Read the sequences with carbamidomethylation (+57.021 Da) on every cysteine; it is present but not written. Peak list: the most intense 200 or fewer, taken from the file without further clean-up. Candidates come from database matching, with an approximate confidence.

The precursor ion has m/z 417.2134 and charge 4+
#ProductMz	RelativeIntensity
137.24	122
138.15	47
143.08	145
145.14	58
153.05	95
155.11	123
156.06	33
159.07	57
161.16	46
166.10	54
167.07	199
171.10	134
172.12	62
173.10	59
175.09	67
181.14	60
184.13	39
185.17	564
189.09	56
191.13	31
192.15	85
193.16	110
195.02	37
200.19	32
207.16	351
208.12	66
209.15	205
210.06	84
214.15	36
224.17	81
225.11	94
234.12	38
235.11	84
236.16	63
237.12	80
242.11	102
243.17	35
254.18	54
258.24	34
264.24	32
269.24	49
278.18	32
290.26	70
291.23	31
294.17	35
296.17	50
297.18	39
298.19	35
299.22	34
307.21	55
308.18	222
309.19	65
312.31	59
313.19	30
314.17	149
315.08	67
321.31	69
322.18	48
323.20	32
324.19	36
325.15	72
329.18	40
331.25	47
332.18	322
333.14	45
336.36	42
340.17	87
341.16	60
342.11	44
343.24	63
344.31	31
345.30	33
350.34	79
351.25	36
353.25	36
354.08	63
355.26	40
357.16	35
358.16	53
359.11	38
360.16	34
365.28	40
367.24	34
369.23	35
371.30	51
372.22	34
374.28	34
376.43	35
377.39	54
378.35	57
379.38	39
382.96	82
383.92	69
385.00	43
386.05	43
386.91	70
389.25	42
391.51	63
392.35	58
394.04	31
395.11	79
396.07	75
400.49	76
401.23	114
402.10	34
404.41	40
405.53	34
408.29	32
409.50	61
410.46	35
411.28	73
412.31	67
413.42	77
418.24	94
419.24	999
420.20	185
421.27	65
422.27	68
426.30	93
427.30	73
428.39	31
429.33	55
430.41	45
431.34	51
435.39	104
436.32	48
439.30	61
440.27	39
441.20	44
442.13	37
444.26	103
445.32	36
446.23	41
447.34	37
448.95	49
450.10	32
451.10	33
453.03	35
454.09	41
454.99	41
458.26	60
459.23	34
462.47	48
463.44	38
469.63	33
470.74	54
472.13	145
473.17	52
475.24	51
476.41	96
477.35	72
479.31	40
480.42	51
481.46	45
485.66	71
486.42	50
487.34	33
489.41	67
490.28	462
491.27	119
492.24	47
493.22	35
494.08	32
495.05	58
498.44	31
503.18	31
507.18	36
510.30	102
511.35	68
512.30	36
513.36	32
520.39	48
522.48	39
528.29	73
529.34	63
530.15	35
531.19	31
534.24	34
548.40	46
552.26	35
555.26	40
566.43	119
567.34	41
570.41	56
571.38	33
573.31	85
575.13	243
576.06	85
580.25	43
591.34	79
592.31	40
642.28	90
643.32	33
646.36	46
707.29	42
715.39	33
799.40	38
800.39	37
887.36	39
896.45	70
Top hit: VAHSDK(+8)PGSTSTASFR(+10)
Chance of being right: 99%
Modified residues: a heavy SILAC label on K6 and a heavy SILAC label on R16
Precursor error: +0.5 ppm
Bonds covered: 10 of 15
Protein: Vesicle-associated membrane protein-associated protein A (VAPA, Q9P0L0)
Location: 206-221
Taxon: Homo sapiens
Order taken from the database: V1-A2, S4-D5, P7-S9, T10-S11
Peak labels: {"419.24": "y3", "185.17": "y1", "490.28": "y4", "332.18": "y2", "308.18": "b3", "167.07": "y1-H2O or y2^2", "420.20": "y3 iso1", "314.17": "y2-H2O", "143.08": "a2", "171.10": "b2", "491.27": "y4 iso1", "435.39": "b9-H2O^2", "444.26": "b9^2", "510.30": "b5", "153.05": "b2-H2O", "573.31": "y5-H2O", "591.34": "y5", "646.36": "b6", "592.31": "y5 iso1"}

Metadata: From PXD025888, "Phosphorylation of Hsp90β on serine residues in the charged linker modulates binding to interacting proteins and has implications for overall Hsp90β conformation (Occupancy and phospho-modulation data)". The sample analysed here came from Homo sapiens. Instrument: Orbitrap Fusion. The fragment scans are low resolution (about ±0.5 m/z).